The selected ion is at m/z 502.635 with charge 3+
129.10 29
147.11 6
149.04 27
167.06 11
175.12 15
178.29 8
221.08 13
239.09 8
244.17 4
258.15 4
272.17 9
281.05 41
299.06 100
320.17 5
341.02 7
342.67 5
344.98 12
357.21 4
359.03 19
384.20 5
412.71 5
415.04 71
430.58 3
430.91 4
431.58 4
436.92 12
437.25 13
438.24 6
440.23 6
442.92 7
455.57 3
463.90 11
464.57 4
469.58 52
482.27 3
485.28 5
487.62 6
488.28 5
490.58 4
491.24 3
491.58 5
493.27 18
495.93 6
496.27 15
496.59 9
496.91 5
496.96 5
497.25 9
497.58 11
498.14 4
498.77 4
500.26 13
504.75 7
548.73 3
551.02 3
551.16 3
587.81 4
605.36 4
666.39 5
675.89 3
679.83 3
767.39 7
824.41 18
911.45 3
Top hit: KKNPAPTIDIRPR
Assignment confidence: high
Other possibilities: n/a
Mods: none
Formula: C66H116N22O18
Calculated mass: 1504.8838 Da
Cleavages seen: 3 of 12
Taxon: Mus musculus
Measured neutral mass: 1504.883 Da
Residues whose order the peaks leave open: N3-R11
Fragment assignments:
b(2)^2+ 129.10
y(1) 175.12
y(2) 272.17
prec-NH3^3+ 496.96
b(12)^2+ 666.39

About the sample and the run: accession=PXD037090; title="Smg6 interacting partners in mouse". The sample analysed here came from Mus musculus. Experimental condition: material: chromatoid body from testis; genotype: Smg6 germ-cell conditional knockout (Ngn3-Cre); extract: DDX4 immunoprecipitation (chromatoid body isolation). Digestion was done with trypsin. Fragment spectra were generated by HCD and measured on LTQ Orbitrap Elite.